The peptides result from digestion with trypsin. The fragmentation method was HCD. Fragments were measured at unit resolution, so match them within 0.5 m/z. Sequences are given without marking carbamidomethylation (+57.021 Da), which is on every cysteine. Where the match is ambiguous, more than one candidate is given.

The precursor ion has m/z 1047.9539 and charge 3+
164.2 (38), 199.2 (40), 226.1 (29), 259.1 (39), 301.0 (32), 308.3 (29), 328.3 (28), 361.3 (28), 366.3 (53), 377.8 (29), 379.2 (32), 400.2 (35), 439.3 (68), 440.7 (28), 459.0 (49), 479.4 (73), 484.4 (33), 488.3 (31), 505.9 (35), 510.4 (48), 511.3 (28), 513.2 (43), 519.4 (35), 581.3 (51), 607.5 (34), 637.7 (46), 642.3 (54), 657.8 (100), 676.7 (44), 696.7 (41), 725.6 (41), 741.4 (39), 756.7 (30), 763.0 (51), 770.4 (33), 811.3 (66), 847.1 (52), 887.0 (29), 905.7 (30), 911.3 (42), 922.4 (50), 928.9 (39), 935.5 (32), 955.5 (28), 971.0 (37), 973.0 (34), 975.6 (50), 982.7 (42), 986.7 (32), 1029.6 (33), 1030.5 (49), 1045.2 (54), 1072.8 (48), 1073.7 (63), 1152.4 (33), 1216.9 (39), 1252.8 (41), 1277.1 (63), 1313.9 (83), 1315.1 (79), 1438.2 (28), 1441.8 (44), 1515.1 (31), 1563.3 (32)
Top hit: VVAPPPSPPVAPVIEAPPLPPLPLALPDKPR
Confidence in the match: low
Peak labels: b2 199.2 | y3 400.2 | y6 or b15^2+ 725.6 | y15^2+ 811.3 | y17^2+ 911.3 | y11 1216.9 | y12 1313.9